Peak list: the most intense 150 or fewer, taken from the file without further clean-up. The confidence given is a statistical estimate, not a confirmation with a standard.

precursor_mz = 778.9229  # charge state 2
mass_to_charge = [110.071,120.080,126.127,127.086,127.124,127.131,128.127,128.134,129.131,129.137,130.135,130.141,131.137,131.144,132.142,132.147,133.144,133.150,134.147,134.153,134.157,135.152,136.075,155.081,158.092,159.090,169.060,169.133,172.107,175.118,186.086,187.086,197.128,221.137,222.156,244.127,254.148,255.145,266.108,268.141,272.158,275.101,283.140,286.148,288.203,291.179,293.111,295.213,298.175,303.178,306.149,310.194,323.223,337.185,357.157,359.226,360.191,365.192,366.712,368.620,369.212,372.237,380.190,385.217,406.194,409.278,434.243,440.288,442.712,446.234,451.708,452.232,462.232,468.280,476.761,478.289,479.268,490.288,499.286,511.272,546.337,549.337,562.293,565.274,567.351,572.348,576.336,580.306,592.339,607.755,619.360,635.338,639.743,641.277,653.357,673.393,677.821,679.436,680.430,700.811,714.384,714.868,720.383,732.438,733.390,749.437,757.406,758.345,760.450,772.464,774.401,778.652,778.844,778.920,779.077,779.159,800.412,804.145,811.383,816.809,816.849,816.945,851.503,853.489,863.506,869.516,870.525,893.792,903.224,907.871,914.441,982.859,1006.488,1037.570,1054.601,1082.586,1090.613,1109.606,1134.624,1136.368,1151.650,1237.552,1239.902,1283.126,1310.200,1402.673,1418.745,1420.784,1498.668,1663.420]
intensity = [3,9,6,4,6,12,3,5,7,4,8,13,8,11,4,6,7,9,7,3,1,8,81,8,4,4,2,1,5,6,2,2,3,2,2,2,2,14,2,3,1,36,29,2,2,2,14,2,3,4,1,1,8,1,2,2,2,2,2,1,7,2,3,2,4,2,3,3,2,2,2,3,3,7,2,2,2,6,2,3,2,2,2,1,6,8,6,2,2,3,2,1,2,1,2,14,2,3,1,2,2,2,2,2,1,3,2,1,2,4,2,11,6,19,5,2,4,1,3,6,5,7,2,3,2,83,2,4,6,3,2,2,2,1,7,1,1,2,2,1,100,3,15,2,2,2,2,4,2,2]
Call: (+42.01)-SYIPGQPVTAVVQR
Estimated confidence: secure, 99%
PTMs: acetylation on the N-terminus
Formula: C70H113N19O21
Calculated monoisotopic mass: 1555.8358 Da
Mass error: -2.9 ppm
Bonds covered: 10 of 13
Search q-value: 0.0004
Species: Homo sapiens
Stretches of unproven order: S1-Y2, A10-V12
Assignments: reporter ion (126.127) | PG-CO internal (127.086) | reporter ion (127.124) | reporter ion (127.131) | reporter ion (128.127) | reporter ion (128.134) | reporter ion (129.131) | reporter ion (129.137) | reporter ion (130.135) | reporter ion (130.141) | reporter ion (131.137) | reporter ion (131.144) | reporter ion (132.142) | reporter ion (132.147) | reporter ion (133.144) | reporter ion (133.150) | reporter ion (134.147) | reporter ion (134.153) | reporter ion (134.157) | reporter ion (135.152) | imm(Y) (136.075) | PG internal (155.081) | y1-NH3 (158.092) | PV-CO internal (169.133) | y1 (175.118) | GQ internal (186.086) | PV internal (197.128) | VTA-H2O internal (254.148) | VTA internal (272.158) | b2-H2O (275.101) | PGQ internal (283.140) | y2-NH3 (286.148) | b2 (293.111) | PVT internal (298.175) | y2 (303.178) | PVTA internal (369.212) | PGQP internal (380.190) | y3-NH3 (385.217) | b3 (406.194) | PVTAV internal (468.280) | y9-H2O²⁺ (490.288) | y9²⁺ (499.286) | PVTAVV internal (567.351) | y5 (572.348) | y11²⁺ (576.336) | PGQPVT internal (580.306) | y6 (673.393) | y7 (772.464) | prec²⁺ (778.920) | y8-H2O (851.503) | y8 (869.516) | y8 isotope (870.525) | y10-NH3 (1037.570) | y10 (1054.601) | y11-NH3 (1134.624) | y11 (1151.650)

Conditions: organism=Homo sapiens. The sample: run type: fraction series; material: spinal cord tissue; extract: high-pH reversed-phase peptide fraction; fraction: 62. The digestion used trypsin. Spectra were recorded on Orbitrap Astral using HCD fragmentation.